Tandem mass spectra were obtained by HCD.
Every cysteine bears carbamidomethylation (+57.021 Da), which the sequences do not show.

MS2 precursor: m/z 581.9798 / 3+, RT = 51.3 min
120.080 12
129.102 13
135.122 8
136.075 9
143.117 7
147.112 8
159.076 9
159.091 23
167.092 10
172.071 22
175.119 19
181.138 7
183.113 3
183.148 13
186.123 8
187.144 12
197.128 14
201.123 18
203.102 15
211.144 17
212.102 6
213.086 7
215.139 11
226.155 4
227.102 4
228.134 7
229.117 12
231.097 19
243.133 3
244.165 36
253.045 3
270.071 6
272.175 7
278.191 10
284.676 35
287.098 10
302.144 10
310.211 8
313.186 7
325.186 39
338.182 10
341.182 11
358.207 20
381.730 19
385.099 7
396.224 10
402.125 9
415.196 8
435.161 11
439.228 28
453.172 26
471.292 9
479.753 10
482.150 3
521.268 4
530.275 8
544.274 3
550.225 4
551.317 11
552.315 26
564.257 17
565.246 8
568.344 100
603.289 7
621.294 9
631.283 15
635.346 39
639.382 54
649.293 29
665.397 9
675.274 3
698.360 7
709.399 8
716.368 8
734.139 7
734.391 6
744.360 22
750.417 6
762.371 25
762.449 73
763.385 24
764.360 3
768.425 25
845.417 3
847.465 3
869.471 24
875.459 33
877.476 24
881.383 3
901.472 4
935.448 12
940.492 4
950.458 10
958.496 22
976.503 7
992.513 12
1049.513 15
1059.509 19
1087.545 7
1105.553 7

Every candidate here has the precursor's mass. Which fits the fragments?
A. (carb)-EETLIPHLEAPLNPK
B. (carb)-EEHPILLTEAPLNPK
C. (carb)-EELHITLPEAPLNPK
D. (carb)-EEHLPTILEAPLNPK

B, (carb)-EEHPILLTEAPLNPK.

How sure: 99%
Interpreted peaks:
m/z 147.112: y1
m/z 244.165: y2
m/z 358.207: y3
m/z 471.292: y4
m/z 568.344: y5
m/z 284.676: y5^2
m/z 639.382: y6
m/z 768.425: y7
m/z 869.471: y8
m/z 649.293: b5
m/z 762.371: b6
m/z 875.459: b7
m/z 976.503: b8
m/z 1105.553: b9
m/z 129.102: y1-18
m/z 226.155: y2-18
m/z 341.182: y3-17
m/z 551.317: y5-17
m/z 750.417: y7-18
m/z 631.283: b5-18
m/z 744.360: b6-18
m/z 958.496: b8-18
m/z 479.753: b8-18^2
m/z 1087.545: b9-18
m/z 544.274: b9-18^2
m/z 621.294: a5
m/z 847.465: a7
m/z 325.186: int(PLN)
m/z 396.224: int(APLN)
Another precursor seems to contribute: NGDDPLLTYR, charge 2, m/z 582.29; its peaks: b2 172.071, y1 175.119, b3 287.098, y2 338.182, b4 402.125, y3 439.228, y4 552.315, y5 665.397, y6 762.449, y7 877.476